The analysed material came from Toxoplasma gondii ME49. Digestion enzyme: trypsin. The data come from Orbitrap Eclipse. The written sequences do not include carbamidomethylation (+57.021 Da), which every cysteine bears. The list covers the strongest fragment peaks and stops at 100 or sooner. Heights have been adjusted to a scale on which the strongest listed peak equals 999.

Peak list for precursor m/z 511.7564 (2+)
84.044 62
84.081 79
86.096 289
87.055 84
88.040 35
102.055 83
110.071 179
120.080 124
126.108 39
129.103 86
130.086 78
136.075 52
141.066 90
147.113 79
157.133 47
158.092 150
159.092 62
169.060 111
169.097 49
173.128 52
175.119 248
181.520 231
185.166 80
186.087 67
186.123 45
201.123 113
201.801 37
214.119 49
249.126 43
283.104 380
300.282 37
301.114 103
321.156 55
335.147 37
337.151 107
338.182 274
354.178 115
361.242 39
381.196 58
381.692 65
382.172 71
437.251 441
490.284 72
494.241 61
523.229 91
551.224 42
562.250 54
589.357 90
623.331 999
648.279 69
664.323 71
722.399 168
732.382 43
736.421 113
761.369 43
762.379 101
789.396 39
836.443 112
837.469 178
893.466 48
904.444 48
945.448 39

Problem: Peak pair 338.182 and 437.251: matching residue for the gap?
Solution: With a residue mass of 99.068, valine (V) matches the gap of 99.069.

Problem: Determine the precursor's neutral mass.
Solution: Evaluating 2 × (m/z − 1.00728) gives 1021.498 Da.

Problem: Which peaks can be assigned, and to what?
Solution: y1 at 175.119; y2 at 338.182; y3 at 437.251; y4 at 623.331; y5 at 722.399; y6 at 836.443; y7 at 893.466; b3 at 301.114; y1-NH3 at 158.092; y2-NH3 at 321.156; b2-H2O at 169.060; b3-H2O at 283.104; b4-H2O at 382.172; a1 at 102.055; internal NV-CO at 186.123; internal NV at 214.119; imm E-H2O at 84.044; imm N at 87.055; imm Y at 136.075; imm W at 159.092

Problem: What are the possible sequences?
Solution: EGNVWVYR
Est. probability: 0.99
Further peaks fit a co-eluting peptide: NATFVETLK (2+), giving y1 at 147.113; b2 at 186.087; y3 at 361.242; y4 at 490.284; y5 at 589.357; y6 at 736.421; y7 at 837.469